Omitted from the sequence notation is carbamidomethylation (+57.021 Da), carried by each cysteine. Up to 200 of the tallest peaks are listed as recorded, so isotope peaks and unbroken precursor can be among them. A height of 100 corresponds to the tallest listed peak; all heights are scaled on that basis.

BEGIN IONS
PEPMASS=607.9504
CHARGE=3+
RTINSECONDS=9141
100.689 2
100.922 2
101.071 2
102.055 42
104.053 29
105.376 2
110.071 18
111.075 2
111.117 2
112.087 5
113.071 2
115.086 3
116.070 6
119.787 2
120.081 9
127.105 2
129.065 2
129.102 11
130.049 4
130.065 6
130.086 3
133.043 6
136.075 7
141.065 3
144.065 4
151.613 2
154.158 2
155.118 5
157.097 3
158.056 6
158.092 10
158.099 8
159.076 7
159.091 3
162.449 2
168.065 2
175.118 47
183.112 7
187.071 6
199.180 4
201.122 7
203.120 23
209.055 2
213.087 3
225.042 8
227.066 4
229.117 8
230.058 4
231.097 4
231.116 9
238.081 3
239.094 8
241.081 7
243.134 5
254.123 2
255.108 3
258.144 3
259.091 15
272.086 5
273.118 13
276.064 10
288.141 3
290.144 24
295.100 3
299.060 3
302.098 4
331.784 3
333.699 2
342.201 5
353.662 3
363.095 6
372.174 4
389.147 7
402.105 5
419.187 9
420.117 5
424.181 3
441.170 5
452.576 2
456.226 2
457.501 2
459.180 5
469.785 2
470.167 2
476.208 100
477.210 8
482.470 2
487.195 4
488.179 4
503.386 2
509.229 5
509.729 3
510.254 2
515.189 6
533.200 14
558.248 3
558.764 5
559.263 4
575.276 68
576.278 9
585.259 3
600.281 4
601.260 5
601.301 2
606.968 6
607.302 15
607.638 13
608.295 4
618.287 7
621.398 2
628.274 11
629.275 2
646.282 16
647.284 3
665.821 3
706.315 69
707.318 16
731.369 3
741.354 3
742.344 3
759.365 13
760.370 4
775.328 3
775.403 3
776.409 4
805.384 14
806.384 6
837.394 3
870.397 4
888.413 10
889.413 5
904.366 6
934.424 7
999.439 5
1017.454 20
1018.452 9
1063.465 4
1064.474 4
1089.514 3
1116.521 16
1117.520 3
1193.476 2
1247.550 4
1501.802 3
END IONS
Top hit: LGSCDLIEEVMVGEDR, 98%
Modified residues: only the fixed ones
Calculated monoisotopic mass: 1820.8285 Da
Precursor mass error: +0.5 ppm
Protein: T-complex protein 1 subunit beta (bma-cct-2, A0A0K0IYP3)
Location: 337-352
Species: Brugia malayi
Observed mass: 1820.829 Da
Residues whose order the peaks leave open: L1-S3, C4-D5
Fragment ions: 476.208: y4, 706.315: y6, 575.276: y5, 175.118: y1, 102.055: E immonium, 104.053: M immonium, 290.144: y2, 203.120: internal VM-CO, 1017.454: b9, 707.318: y6 13C, 646.282: b6, 1116.521: b10, 259.091: internal EE, 533.200: b5, 805.384: y7, 273.118: y2-NH3, 759.365: b7, 628.274: b6-H2O, 129.102: internal VG-CO, 158.092: y1-NH3, 276.064: internal CD, 888.413: b8, 576.278: y5 13C, 1018.452: b9 13C, 231.116: internal VM, 419.187: y3, 477.210: y4 13C, 229.117: internal DL, 389.147: internal CDL, 934.424: y8, 241.081: internal EE-H2O, 159.076: internal GE-CO, 618.287: a6, 201.122: internal DL-CO, 806.384: y7 13C, 515.189: b5-H2O, 187.071: internal GE, 133.043: C(cam) immonium, 363.095: internal SCD, 420.117: internal GSCD, 112.087: R-NH3 immonium, 999.439: b9-H2O, 243.134: internal IE, 889.413: b8 13C, 459.180: y4-NH3, 342.201: internal DLI, 231.097: internal EE-CO, 760.370: b7 13C, 302.098: internal GED, 870.397: b8-H2O, 1247.550: b11, 372.174: internal IEE, 1064.474: y9 13C, 1063.465: y9, 288.141: y5(2+), 157.097: internal VG, 258.144: b3, 353.662: y6(2+), 731.369: a7, 741.354: b7-H2O, 1117.520: b10 13C, 558.248: y5-NH3, 647.284: b6 13C, 629.275: b6-H2O 13C

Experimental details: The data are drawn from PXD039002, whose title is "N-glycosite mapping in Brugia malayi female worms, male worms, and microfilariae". Sample source (organism): Brugia malayi. The sample: material: whole worms; time: adult male; treatment: PNGase F deglycosylation in 18O water; extract: total tryptic peptides (no enrichment). The peptides come from proteins digested with trypsin. Mass spectrometer: Q Exactive.